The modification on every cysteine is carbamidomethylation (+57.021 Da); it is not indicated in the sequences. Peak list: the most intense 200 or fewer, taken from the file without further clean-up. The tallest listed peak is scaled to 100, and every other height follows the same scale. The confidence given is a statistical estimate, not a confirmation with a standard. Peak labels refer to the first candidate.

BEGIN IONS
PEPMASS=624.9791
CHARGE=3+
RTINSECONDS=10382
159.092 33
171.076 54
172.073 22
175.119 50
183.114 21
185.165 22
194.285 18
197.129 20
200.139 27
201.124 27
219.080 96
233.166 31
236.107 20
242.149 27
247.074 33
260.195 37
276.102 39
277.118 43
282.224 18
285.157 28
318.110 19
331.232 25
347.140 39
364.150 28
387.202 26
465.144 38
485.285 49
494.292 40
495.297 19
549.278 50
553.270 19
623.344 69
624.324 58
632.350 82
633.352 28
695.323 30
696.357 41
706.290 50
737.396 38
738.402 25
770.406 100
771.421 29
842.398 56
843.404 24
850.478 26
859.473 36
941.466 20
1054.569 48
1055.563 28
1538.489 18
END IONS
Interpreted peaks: 219.08 a2, 247.07 b2, 260.20 y2, 285.16 internal LGN, 318.11 b3, 331.23 y3, 364.15 internal EYA, 465.14 b4, 494.29 y4, 495.30 y4 isotope, 623.34 y5, 632.35 y11-NH3++, 706.29 b6, 770.41 y6, 1054.57 y9, 1055.56 y9 isotope
Best match: DMAM(ox)QLLGNLFEYALK (0.99)
Modifications: oxidation on M4 | Formula: C84H133N19O25S2 | Theoretical neutral mass: 1871.9161 Da | Matched intensity: 41% | Protein match: Threonine synthase (thrC, Q1LLY2) | Position in protein: 125-140 | Neutral mass: 1871.915 Da

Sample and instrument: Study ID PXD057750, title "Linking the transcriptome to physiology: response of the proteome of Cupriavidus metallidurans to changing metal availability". Material from Cupriavidus metallidurans CH34 was analysed. The sample: medium: Tris-buffered mineral salt medium with sodium gluconate. The digest was prepared with trypsin. Mass spectrometer: Orbitrap Exploris 480. Fragmentation method: HCD.